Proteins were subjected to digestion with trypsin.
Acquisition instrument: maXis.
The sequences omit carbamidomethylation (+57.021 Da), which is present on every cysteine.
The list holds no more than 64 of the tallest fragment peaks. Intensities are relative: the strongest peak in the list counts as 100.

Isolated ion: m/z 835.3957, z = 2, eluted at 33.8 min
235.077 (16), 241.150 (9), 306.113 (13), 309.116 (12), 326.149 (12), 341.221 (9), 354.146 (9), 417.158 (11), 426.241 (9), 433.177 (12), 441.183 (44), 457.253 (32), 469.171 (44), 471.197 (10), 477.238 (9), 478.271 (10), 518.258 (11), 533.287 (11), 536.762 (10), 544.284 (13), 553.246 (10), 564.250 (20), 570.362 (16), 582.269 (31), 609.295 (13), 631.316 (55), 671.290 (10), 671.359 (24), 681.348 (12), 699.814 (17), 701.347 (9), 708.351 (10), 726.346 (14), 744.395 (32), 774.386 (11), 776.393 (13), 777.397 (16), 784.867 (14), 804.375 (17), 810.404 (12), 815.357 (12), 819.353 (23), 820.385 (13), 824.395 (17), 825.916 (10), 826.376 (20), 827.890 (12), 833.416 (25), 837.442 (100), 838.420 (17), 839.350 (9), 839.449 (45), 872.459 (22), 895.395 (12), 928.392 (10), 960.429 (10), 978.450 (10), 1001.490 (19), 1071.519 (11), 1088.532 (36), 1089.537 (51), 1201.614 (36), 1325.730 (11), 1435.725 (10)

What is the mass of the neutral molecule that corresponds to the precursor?
With 1.00728 as the proton mass, (m/z − 1.00728) × 2 = 1668.777 Da.

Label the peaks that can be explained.
y6	631.32
a4	441.18
b4	469.17
y11	1201.61
y10	1088.53
y4	457.25
y7	744.40
b5	582.27
y8	872.46
b5-H2O	564.25
p-H2O^2	826.38
y9	1001.49
b2	235.08
y5	544.28
b3	306.11
y10-NH3	1071.52
b5-CH4SO	518.26
y13	1435.73

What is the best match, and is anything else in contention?
* SM[+15.9949]AYISEQLSSPANR | very strong, 99%